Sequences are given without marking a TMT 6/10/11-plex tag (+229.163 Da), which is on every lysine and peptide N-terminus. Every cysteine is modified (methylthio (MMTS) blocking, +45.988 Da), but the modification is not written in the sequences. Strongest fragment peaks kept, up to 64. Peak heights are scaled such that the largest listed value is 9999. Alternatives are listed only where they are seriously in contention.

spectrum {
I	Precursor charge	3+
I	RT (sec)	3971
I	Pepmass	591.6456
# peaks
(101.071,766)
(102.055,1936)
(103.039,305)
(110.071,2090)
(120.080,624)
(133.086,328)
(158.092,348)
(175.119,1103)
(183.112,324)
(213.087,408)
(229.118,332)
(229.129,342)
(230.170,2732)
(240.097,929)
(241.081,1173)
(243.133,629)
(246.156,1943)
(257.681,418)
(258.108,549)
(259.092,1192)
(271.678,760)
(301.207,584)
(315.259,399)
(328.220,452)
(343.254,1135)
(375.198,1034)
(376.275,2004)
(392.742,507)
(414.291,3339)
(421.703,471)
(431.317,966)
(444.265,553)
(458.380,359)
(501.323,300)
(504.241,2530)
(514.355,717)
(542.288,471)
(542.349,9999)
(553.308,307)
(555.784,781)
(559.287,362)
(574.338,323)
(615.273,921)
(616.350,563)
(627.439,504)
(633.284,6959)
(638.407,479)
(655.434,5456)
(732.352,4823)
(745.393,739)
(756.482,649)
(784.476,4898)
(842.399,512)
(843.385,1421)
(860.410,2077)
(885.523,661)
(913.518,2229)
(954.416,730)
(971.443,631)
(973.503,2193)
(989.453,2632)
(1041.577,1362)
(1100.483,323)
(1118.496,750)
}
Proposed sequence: IAQLEEQVEQ(deam)EAR (confidence 0.99)
Calculated monoisotopic mass: 1771.9155 Da; Error: -0.3 ppm; Matched intensity: 80%; From protein: Myosin-11 (Myh11, O08638); Organism: Mus musculus; Order taken from the database: none
Marked peaks: imm Q = 101.07; imm E = 102.06; y(1)-17 = 158.09; y(1) = 175.12; VE internal = 229.12; y(2)-17 = 229.13; whole tag = 230.17; EQ-18 internal = 240.10; EE-18 internal = 241.08; LE internal = 243.13; y(2) = 246.16; EQ internal = 258.11; EE internal = 259.09; a(1) = 315.26; b(1) = 343.25; y(3) = 375.20; b(2) = 414.29; y(7)-18^2 = 421.70; y(4) = 504.24; a(3) = 514.36; b(3) = 542.35; y(5)-18 = 615.27; a(4) = 627.44; y(5) = 633.28; b(4)-17 = 638.41; b(4) = 655.43; y(6) = 732.35; a(5) = 756.48; b(5) = 784.48; y(7)-18 = 842.40; y(7)-17 = 843.39; y(7) = 860.41; a(6) = 885.52; b(6) = 913.52; y(8)-18 = 971.44; y(8) = 989.45; b(7) = 1041.58; y(9)-18 = 1100.48; y(9) = 1118.50

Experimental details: The sample analysed here came from Mus musculus. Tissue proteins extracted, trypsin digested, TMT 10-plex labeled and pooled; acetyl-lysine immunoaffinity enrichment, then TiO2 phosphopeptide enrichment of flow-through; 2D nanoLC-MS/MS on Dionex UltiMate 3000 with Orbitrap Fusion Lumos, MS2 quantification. Sample conditions: strain: C57BL/6J; material: quadriceps muscle; extract: TiO2 phosphopeptide enrichment (acetyl-lysine flow-through); sex: female; mixed groups: young, aged, aged + Corylin, pooled reference. For digestion, trypsin was used. Tandem mass spectra were obtained on Orbitrap Fusion Lumos.